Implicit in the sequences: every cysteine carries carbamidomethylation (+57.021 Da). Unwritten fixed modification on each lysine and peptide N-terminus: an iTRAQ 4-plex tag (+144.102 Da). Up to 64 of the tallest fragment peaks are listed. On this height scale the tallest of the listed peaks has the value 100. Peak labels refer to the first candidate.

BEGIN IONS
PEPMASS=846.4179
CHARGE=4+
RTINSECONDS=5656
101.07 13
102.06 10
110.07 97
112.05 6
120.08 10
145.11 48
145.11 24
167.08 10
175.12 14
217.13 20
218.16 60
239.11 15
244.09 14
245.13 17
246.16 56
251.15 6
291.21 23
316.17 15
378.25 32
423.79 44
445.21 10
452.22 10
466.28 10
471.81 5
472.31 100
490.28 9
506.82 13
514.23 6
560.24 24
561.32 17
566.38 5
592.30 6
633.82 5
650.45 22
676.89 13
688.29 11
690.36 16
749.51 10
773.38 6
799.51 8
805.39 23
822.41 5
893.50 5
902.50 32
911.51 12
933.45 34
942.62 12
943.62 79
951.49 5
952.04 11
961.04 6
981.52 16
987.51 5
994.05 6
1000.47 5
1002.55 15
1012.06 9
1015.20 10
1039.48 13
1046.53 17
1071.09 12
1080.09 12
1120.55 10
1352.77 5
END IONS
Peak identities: 472.31: y6^2, 110.07: imm(H), 943.62: y6, 218.16: a1, 246.16: b1, 145.11: intact tag, 423.79: y5^2, 933.45: b7, 378.25: y2, 560.24: internal-PFAED, 805.39: b6, 291.21: y1, 650.45: y3, 217.13: internal-PF-CO, 245.13: internal-PF, 561.32: b4, 1046.53: b8, 690.36: b5, 316.17: internal-PFA, 244.09: internal-DQ, 506.82: y7-H3PO4^2, 676.89: y10-H3PO4^2, 101.07: imm(Q), 911.51: y14-H3PO4^2, 688.29: internal-PFAEDQ, 749.51: y4, 102.06: imm(E), 445.21: internal-PFAE, 120.08: imm(F), 490.28: b3, 251.15: internal-LH, 961.04: y15-H3PO4^2, 592.30: b9^2, 566.38: internal-PPVK, 951.49: y14-H2O^2, 1352.77: y10-H3PO4, 633.82: b10-H3PO4^2
Proposed sequence: TPFAEDQLHT[+79.9663]VPERSPENS[+79.9663]PPVKSK
Est. probability: 0.75
Alternatives: TPFAEDQLHTVPERS[+79.9663]PENS[+79.9663]PPVKSK 0.20
Positional isomers that this scan does not fully resolve.
Species: Mus musculus | Neutral mass: 3381.642 Da

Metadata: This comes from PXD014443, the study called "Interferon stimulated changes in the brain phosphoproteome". The analysed material came from Mus musculus. Experimental condition: material: primary astrocytes; extract: singly phosphorylated peptides; fraction: 2. Peptides were produced with trypsin as the protease. The measurements were made on Q Exactive.